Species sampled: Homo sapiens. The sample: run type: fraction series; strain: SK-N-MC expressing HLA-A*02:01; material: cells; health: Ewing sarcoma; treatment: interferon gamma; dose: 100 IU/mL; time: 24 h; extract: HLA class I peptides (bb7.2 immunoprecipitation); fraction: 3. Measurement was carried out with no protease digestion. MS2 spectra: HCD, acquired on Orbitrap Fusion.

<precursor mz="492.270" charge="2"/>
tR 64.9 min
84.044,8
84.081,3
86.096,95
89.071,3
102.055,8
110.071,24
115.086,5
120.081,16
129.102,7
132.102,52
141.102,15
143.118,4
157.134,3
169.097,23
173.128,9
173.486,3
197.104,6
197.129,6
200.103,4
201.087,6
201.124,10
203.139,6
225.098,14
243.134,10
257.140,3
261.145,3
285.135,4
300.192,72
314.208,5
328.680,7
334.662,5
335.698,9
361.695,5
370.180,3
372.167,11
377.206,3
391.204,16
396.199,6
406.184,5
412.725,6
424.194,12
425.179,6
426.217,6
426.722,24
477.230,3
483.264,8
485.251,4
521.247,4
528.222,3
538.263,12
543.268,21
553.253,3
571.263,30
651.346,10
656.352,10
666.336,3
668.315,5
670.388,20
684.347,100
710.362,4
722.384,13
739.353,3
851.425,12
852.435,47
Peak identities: {"132.102": "y1", "203.139": "y2", "300.192": "y3", "200.103": "b2", "424.194": "b4", "571.263": "b5", "684.347": "b6", "391.204": "b7^2", "852.435": "b8", "426.722": "b8^2", "406.184": "b4-H2O", "553.253": "b5-H2O", "666.336": "b6-H2O", "396.199": "a4", "543.268": "a5", "656.352": "a6", "483.264": "prec-H2O^2", "141.102": "int. PA-CO", "169.097": "int. PA", "197.104": "int. SH-CO", "225.098": "int. SH", "257.140": "int. HF-CO", "285.135": "int. HF", "372.167": "int. SHF", "485.251": "int. SHFI", "84.044": "imm. Q-NH3", "86.096": "imm. L/I", "110.071": "imm. H", "120.081": "imm. F"}
Top hit: AQSHFIPAL (secure)
Modifications: none
Calculated monoisotopic mass: 982.5236 Da
Matched intensity: 74%
Cleavages seen: 6 of 8
Species: Homo sapiens
Observed mass: 982.525 Da